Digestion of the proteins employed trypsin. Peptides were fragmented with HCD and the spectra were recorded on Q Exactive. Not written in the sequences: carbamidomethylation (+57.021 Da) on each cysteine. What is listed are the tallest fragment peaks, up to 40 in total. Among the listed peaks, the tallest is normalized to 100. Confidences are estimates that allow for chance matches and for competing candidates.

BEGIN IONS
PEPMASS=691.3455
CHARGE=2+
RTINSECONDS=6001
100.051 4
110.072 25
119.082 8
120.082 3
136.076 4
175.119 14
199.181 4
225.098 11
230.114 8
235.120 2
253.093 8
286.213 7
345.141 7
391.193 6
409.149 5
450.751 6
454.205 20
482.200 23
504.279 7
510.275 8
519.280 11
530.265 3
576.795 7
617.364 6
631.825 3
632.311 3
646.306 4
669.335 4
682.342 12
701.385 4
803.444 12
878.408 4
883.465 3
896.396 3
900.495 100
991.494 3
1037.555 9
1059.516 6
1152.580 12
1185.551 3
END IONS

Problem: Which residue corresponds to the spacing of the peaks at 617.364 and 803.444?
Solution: The spacing of 186.080 matches tryptophan (W), whose residue mass is 186.079.

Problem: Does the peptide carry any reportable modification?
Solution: Nope.

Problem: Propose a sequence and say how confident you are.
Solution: TQDHPWLLSER (99%)

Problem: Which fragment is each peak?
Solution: 900.495 = y7+, 110.072 = Imm-H, 482.200 = b4+, 454.205 = a4+, 175.119 = y1+, 682.342 = p-H2O++, 1152.580 = y9+, 803.444 = y6+, 519.280 = y8++, 225.098 = DH-CO internal, 1037.555 = y8+, 230.114 = b2+, 253.093 = DH internal, 510.275 = y8-H2O++, 345.141 = b3+, 576.795 = y9++, 504.279 = y4+, 391.193 = y3+, 617.364 = y5+, 450.751 = y7++, 632.311 = y10-NH3++, 631.825 = y10-H2O++, 991.494 = b8+, 883.465 = y7-NH3+, 235.120 = HP internal

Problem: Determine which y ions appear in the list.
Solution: y1, y3, y4, y5, y6, y7, y8 and y9.

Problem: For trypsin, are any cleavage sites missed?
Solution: Zero missed sites.